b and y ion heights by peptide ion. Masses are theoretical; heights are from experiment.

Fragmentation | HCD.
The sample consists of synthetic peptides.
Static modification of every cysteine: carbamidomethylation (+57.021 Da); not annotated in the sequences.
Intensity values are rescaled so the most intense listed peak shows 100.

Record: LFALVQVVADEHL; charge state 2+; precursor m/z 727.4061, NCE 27
- 132.102	2 [y1]
- 261.160	53 [b2]
- 269.161	12 [y2]
- 332.197	100 [b3]
- 398.203	13 [y3]
- 445.281	35 [b4]
- 455.735	2 [y8^2+]
- 505.269	5 [y9^2+]
- 513.230	16 [y4]
- 544.349	18 [b5]
- 561.811	1 [y10^2+]
- 584.267	33 [y5]
- 597.330	3 [y11^2+]
- 661.859	1 [b12^2+]
- 670.864	2 [y12^2+]
- 672.408	11 [b6]
- 683.336	48 [y6]
- 771.476	12 [b7]
- 782.404	43 [y7]
- 870.545	4 [b8]
- 910.463	71 [y8]
- 941.582	2 [b9]
- 1009.531	68 [y9]
- 1122.615	24 [y10]
- 1193.652	38 [y11]
- 1340.721	3 [y12]

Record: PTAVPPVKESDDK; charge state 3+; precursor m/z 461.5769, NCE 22
- 147.113	15 [y1]
- 199.108	22 [b2]
- 262.140	79 [y2]
- 270.145	13 [b3]
- 361.172	8 [y6^2+]
- 369.213	38 [b4]
- 459.232	2 [y8^2+]
- 460.266	3 [b9^2+]
- 464.199	4 [y4]
- 466.266	12 [b5]
- 503.782	2 [b10^2+]
- 507.759	100 [y9^2+]
- 557.293	13 [y10^2+]
- 561.295	71 [b11^2+]
- 563.319	2 [b6]
- 592.812	57 [y11^2+]
- 618.809	10 [b12^2+]
- 643.335	88 [y12^2+]
- 662.387	12 [b7]
- 721.336	15 [y6]
- 820.405	3 [y7]
- 917.457	4 [y8]
- 1014.510	11 [y9]

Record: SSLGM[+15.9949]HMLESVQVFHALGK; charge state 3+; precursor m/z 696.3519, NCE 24
- 147.113	16 [y1]
- 159.113	7 [y3^2+]
- 175.071	14 [b2]
- 204.134	35 [y2]
- 288.155	5 [b3]
- 317.218	11 [y3]
- 336.695	14 [y6^2+]
- 345.177	6 [b4]
- 386.229	20 [y7^2+]
- 388.255	22 [y4]
- 437.202	6 [b8^2+]
- 450.259	47 [y8^2+]
- 492.212	5 [b5]
- 499.793	19 [y9^2+]
- 501.723	21 [b9^2+]
- 525.314	35 [y5]
- 543.309	26 [y10^2+]
- 545.239	41 [b10^2+]
- 594.773	20 [b11^2+]
- 607.830	5 [y11^2+]
- 629.271	5 [b6]
- 658.802	64 [b12^2+]
- 664.372	6 [y12^2+]
- 672.383	100 [y6]
- 708.336	26 [b13^2+]
- 729.892	9 [y13^2+]
- 760.312	10 [b7]
- 771.451	85 [y7]
- 781.871	5 [b14^2+]
- 798.422	38 [y14^2+]
- 850.400	22 [b15^2+]
- 871.939	9 [y15^2+]
- 873.396	16 [b8]
- 885.919	18 [b16^2+]
- 899.510	91 [y8]
- 900.450	65 [y16^2+]
- 942.461	41 [b17^2+]
- 956.992	16 [y17^2+]
- 970.971	17 [b18^2+]
- 998.578	9 [y9]
- 1000.508	3 [y18^2+]
- 1002.438	25 [b9]
- 1085.610	11 [y10]
- 1089.470	33 [b10]
- 1188.539	20 [b11]
- 1214.653	4 [y11]
- 1316.597	12 [b12]
- 1562.734	4 [b14]

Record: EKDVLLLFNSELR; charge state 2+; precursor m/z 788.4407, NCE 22
- 175.119	10 [y1]
- 258.145	12 [b2]
- 288.203	18 [y2]
- 373.172	16 [b3]
- 417.246	4 [y3]
- 472.240	25 [b4]
- 504.278	8 [y4]
- 585.324	30 [b5]
- 618.321	29 [y5]
- 698.408	38 [b6]
- 723.919	15 [y12^2+]
- 765.389	100 [y6]
- 811.492	49 [b7]
- 878.473	93 [y7]
- 958.561	17 [b8]
- 991.557	85 [y8]
- 1072.604	5 [b9]
- 1104.641	59 [y9]
- 1203.710	14 [y10]
- 1288.678	8 [b11]
- 1318.737	39 [y11]
- 1401.762	8 [b12]

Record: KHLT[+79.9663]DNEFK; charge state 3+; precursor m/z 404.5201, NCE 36
- 147.113	100 [y1]
- 266.161	54 [b2]
- 294.181	86 [y2]
- 379.245	19 [b3]
- 423.224	8 [y3]
- 537.267	14 [y4]
- 652.294	21 [y5]

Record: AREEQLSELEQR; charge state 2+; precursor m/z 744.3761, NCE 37
- 175.119	58 [y1]
- 228.146	15 [b2]
- 303.178	100 [y2]
- 357.188	9 [b3]
- 407.706	2 [b7^2+]
- 432.220	9 [y3]
- 472.228	2 [b8^2+]
- 486.231	30 [b4]
- 545.304	32 [y4]
- 614.289	17 [b5]
- 657.320	2 [b11^2+]
- 674.347	11 [y5]
- 708.857	5 [y11^2+]
- 727.373	21 [b6]
- 761.379	48 [y6]
- 814.405	12 [b7]
- 874.463	32 [y7]
- 943.448	62 [b8]
- 1002.521	26 [y8]
- 1056.532	16 [b9]
- 1131.564	18 [y9]
- 1185.575	41 [b10]
- 1260.607	25 [y10]
- 1313.633	7 [b11]

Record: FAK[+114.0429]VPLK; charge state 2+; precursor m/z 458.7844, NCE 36
- 147.113	33 [y1]
- 219.113	9 [b2]
- 260.197	13 [y2]
- 357.250	100 [y3]
- 385.250	3 [y6^2+]
- 456.318	20 [y4]
- 461.251	14 [b3]
- 560.319	7 [b4]
- 698.456	12 [y5]
- 769.493	16 [y6]

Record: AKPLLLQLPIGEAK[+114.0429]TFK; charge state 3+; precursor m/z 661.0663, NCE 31
- 147.113	7 [y1]
- 200.139	24 [b2]
- 294.181	4 [y2]
- 297.192	2 [b3]
- 318.726	3 [b6^2+]
- 382.755	11 [b7^2+]
- 395.229	7 [y3]
- 439.297	5 [b8^2+]
- 447.738	3 [y7^2+]
- 523.360	9 [b5]
- 552.806	77 [y9^2+]
- 609.348	7 [y10^2+]
- 636.444	10 [b6]
- 637.367	11 [y4]
- 708.404	16 [y5]
- 764.503	35 [b7]
- 786.461	3 [y13^2+]
- 837.446	11 [y6]
- 877.587	34 [b8]
- 891.530	22 [y15^2+]
- 894.468	88 [y7]
- 1007.552	21 [y8]
- 1104.605	100 [y9]
- 1217.689	12 [y10]
- 1345.747	5 [y11]
- 1458.832	2 [y12]